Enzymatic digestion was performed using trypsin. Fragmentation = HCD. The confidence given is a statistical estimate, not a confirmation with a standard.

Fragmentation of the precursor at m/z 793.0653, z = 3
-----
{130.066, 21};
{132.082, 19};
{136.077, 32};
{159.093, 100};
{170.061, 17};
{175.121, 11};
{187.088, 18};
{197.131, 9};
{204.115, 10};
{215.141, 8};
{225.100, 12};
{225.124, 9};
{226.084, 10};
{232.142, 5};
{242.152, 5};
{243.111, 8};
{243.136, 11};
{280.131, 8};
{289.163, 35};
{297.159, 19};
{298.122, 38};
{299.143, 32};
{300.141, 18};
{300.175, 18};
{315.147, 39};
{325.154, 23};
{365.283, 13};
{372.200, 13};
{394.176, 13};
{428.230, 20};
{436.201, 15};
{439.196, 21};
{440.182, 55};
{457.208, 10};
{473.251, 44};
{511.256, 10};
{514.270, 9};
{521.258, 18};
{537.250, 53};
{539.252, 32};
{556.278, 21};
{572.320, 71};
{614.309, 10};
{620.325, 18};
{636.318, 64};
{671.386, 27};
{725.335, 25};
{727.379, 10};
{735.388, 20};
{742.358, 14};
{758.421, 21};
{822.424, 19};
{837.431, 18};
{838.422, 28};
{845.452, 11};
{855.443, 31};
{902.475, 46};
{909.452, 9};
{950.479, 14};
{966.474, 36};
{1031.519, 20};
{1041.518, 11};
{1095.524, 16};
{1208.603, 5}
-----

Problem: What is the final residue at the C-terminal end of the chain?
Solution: R, arginine.

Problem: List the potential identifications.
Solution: QNVDVWLWQLEGSSVVTM[Oxidation]GGR
Estimated confidence: 0.99

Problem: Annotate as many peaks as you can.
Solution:
175.121 y1
232.142 y2
289.163 y3
436.201 y4
537.250 y5
636.318 y6
735.388 y7
822.424 y8
909.452 y9
966.474 y10
1095.524 y11
1208.603 y12
243.111 b2
457.208 b4
556.278 b5
742.358 b6
855.443 b7
1041.518 b8
372.200 y4-CH4SO
473.251 y5-CH4SO
572.320 y6-CH4SO
671.386 y7-CH4SO
758.421 y8-CH4SO
845.452 y9-CH4SO
902.475 y10-CH4SO
1031.519 y11-CH4SO
225.100 b2-H2O
226.084 b2-NH3
325.154 b3-NH3
439.196 b4-H2O
440.182 b4-NH3
539.252 b5-NH3
725.335 b6-NH3
837.431 b7-H2O
838.422 b7-NH3
215.141 internal LE-CO
225.124 internal LE-H2O
242.152 internal QL
243.136 internal LE
300.175 internal WL
315.147 internal WQ
428.230 internal LWQ
514.270 internal DVWL
159.093 imm. W

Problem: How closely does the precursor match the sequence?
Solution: The calculated m/z is 793.0584, so the error is +8.8 ppm.

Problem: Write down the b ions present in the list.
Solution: b2, b4, b5, b6, b7 and b8.

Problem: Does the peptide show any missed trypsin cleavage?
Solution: No missed cleavages.

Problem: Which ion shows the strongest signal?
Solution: The annotation at m/z 159.093 is imm. W, which stands for the immonium ion of tryptophan.